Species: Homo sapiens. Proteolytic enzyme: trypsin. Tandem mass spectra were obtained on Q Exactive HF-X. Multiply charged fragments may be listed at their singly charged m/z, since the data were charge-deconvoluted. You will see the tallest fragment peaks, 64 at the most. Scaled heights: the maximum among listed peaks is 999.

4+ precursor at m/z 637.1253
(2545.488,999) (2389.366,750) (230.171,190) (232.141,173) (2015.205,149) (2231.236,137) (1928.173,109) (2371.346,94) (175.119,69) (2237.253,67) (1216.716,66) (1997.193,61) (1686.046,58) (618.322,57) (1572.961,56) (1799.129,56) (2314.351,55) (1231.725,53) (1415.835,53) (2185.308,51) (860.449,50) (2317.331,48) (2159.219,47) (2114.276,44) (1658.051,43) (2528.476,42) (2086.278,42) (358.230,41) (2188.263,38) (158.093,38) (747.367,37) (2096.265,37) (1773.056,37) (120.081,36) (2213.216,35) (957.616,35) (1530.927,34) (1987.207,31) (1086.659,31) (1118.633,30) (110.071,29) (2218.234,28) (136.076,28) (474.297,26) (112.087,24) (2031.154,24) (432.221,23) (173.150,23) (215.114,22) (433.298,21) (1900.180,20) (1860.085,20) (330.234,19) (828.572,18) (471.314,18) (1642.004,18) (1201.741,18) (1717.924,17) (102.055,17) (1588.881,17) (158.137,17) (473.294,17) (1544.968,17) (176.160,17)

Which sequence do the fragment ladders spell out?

The neutral mass of the precursor (m/z 637.1253, 4+) is 2544.472 Da.

From the C-terminus, the y series, with water plus one proton (19.018) as its origin:
y1 175.119: +156.101 = R
y2 232.141: +57.022 = G
y4 432.221: +200.080 = a gap that could be A + E
y6 618.322: +186.101 = a gap that could be S + V
y7 747.367: +129.045 = E
y8 860.449: +113.082 = L/I
y ion 1588.881: +728.432 = a gap of unknown composition
y ion 1717.924: +129.043 = E
y ion 2188.263: +470.339 = a gap that could be K(+229.16) + L/I
Gap between the last y ion and the whole peptide (MH+): 357.22 = Q with the terminal +229.16

b fragments, read from the N-terminus, starting with one proton (1.007):
b1 358.230: +357.223 = Q with the terminal +229.16
b2 471.314: +113.084 = L/I
b3 828.572: +357.258 = K(+229.16)
b4 957.616: +129.044 = E
b5 1086.659: +129.043 = E
b7 1572.961: +486.302 = a gap that could be E + K(+229.16)
b8 1686.046: +113.085 = L/I
b9 1799.129: +113.083 = L/I
b10 1928.173: +129.044 = E
b11 2015.205: +87.032 = S
b12 2114.276: +99.071 = V
b13 2185.308: +71.032 = A
b14 2314.351: +129.043 = E
Difference between MH+ less water and the last b ion: 213.12 = a gap that could be G + R, or N + V

From these steps alone: (+229.16)-QLK(+229.16)EE[gap 486.302]LLESVAEGR. L = Leu or Ile.

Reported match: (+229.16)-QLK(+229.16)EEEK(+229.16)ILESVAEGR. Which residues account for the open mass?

- EK(+229.16): calculated 486.300, observed 486.302
Calculated mass 2544.473 Da; observed 2544.472 Da.

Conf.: 99%
Annotated peaks:
175.119 → y1
232.141 → y2
432.221 → y4
618.322 → y6
747.367 → y7
860.449 → y8
1588.881 → y12
1717.924 → y13
2188.263 → y15
358.230 → b1
471.314 → b2
828.572 → b3
957.616 → b4
1086.659 → b5
1572.961 → b7
1686.046 → b8
1799.129 → b9
1928.173 → b10
2015.205 → b11
2114.276 → b12
2185.308 → b13
2314.351 → b14
158.093 → y1-17
215.114 → y2-17
1997.193 → b11-18
2096.265 → b12-18
330.234 → a1
1544.968 → a7
1658.051 → a8
1900.180 → a10
1987.207 → a11
2086.278 → a12
2545.488 → p
102.055 → imm. E
112.087 → imm. R-17
230.171 → intact tag